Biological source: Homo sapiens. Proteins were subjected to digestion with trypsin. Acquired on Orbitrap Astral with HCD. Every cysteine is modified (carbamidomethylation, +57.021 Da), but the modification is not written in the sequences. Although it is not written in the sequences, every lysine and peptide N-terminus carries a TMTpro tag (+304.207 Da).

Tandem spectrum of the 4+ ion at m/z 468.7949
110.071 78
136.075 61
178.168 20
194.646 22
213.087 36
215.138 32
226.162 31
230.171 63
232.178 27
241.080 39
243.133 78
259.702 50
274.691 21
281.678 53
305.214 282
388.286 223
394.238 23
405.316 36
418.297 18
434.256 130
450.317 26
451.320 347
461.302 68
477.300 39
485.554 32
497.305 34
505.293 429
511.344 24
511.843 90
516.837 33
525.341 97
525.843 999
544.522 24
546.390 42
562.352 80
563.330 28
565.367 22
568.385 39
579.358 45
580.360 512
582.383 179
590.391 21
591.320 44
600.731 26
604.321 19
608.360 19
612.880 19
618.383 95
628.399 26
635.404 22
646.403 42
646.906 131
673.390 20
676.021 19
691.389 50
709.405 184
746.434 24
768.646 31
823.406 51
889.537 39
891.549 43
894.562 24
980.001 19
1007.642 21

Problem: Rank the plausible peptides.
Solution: EALKLEEK
Match confidence: 99%

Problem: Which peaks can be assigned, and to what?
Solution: 525.843 = b4^2, 580.360 = y2, 505.293 = b2, 451.320 = y1, 305.214 = cleaved tag, 709.405 = y3, 582.383 = b5^2, 646.906 = b6^2, 434.256 = b1, 618.383 = b3, 562.352 = y2-H2O, 243.133 = int(LE), 281.678 = y2-H2O^2, 691.389 = y3-H2O, 546.390 = int(LK), 477.300 = a2, 516.837 = b4-H2O^2, 215.138 = int(LE-CO), 226.162 = y1^2, 563.330 = y2-NH3

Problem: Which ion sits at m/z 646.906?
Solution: mz=646.906; ion=b6^2; description=the first 6 residues (EALKLE), charge 2+